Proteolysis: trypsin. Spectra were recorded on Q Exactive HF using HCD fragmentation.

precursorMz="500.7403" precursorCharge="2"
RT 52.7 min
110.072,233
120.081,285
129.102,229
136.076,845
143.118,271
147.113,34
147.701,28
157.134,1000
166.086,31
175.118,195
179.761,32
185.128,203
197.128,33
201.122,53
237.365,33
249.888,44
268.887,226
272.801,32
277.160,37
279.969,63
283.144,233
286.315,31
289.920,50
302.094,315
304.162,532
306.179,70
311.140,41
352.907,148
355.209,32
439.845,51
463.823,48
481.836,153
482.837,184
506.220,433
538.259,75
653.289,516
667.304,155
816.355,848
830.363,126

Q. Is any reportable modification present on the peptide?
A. Negative.

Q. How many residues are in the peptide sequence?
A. Number of residues: 8.

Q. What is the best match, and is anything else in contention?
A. AIYFSDER
Confidence in the match: 98%
Other contenders: none found

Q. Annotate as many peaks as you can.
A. 157.134: a2 | 816.355: y6 | 136.076: Imm-Y | 304.162: y2 | 653.289: y5 | 506.220: y4 | 120.081: Imm-F | 283.144: int. YF-CO | 185.128: b2 | 175.118: y1 | 311.140: int. YF

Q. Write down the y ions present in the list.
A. y1, y2, y4, y5 and y6.

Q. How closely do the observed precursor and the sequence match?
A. Since the calculated m/z is 500.7404, the error works out to -0.1 ppm.

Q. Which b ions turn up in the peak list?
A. b2.

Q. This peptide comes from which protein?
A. Protein farnesyltransferase/geranylgeranyltransferase type-1 subunit alpha (FTA, Q9LX33), residues 48 to 55; number of other genes with the same peptide: 2.